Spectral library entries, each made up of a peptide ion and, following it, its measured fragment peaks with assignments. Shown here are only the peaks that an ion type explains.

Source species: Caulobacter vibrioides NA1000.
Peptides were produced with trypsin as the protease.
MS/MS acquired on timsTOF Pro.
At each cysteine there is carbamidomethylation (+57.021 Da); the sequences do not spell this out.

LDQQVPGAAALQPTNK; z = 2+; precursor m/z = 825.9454
1650.876  160 (precursor+), 1192.641  36 (b12+), 1166.640  34 (y12+), 1067.586  999 (y11+),
1064.577  12 (b11+), 1050.576  56 (y11-NH3+), 970.536  74 (y10+), 880.455  17 (b9+),
842.464  43 (y8+), 809.414  86 (b8+), 771.435  78 (y7+), 703.384  18 (y14-NH3++),
700.392  40 (y6+), 681.363  19 (b6+), 653.364  24 (a6+), 587.319  66 (y5+),
584.304  673 (b5+), 570.292  82 (y5-NH3+), 567.279  210 (b5-NH3+), 566.296  48 (b5-H2O+),
556.307  161 (a5+), 534.298  30 (y11++), 485.237  479 (b4+), 471.220  102 (internal-DQQV),
468.203  52 (b4-NH3+), 459.259  297 (y4+), 457.239  27 (a4+), 372.151  75 (internal-DQQ),
368.196  20 (internal-PGAAA), 362.203  15 (y3+), 357.174  128 (b3+), 356.192  42 (internal-QQV),
339.170  18 (b3-H2O+), 244.091  12 (internal-DQ)
Conf.: 0.99